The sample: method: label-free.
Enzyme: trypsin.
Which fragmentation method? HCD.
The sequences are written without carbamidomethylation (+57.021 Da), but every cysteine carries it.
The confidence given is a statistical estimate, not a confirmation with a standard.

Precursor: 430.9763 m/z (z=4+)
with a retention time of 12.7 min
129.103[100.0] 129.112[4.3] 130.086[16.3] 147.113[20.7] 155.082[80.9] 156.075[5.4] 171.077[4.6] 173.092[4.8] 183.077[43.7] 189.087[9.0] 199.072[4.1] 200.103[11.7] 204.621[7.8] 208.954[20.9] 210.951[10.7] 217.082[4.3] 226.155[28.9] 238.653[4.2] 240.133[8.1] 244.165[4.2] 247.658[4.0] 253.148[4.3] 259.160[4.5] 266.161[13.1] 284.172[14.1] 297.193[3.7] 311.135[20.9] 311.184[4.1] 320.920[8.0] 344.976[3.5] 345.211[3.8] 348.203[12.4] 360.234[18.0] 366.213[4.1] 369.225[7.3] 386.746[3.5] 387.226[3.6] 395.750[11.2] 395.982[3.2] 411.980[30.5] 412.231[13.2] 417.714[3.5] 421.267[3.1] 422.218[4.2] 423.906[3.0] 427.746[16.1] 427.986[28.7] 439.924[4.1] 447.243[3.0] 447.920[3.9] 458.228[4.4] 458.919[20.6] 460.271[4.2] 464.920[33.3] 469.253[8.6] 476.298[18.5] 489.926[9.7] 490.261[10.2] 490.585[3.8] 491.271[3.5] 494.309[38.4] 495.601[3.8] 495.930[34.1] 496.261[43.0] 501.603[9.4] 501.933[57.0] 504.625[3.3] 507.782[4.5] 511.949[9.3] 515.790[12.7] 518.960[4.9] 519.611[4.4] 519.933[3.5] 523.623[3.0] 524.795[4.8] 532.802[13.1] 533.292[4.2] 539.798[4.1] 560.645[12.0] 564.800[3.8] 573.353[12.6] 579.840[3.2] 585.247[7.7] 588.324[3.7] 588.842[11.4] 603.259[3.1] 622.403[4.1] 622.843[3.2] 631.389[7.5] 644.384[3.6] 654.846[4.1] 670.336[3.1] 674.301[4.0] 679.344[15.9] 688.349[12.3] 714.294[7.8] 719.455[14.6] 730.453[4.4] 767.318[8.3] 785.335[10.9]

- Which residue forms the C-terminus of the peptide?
  The residue is lysine (K).

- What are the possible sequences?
  EAQSEKEEAPKPLHK - very high

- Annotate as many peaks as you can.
  y(1) at 147.11, y(2) at 284.17, y(4) at 494.31, y(4)^2 at 247.66, y(5) at 622.40, y(6) at 719.46, y(6)^2 at 360.23, y(7)^2 at 395.75, y(8)^2 at 460.27, y(9)^2 at 524.80, y(10)^2 at 588.84, y(12)^3 at 464.92, y(1)-18 at 129.10, y(1)-17 at 130.09, y(2)-18 at 266.16, y(4)-18 at 476.30, y(9)-18^2 at 515.79, y(10)-18^2 at 579.84, b(2)-18 at 183.08, b(3)-18 at 311.14, b(7)-17 at 785.34, a(2) at 173.09, internal APK at 297.19, internal PLH at 348.20, internal KEEA at 458.23, internal PKPLH at 573.35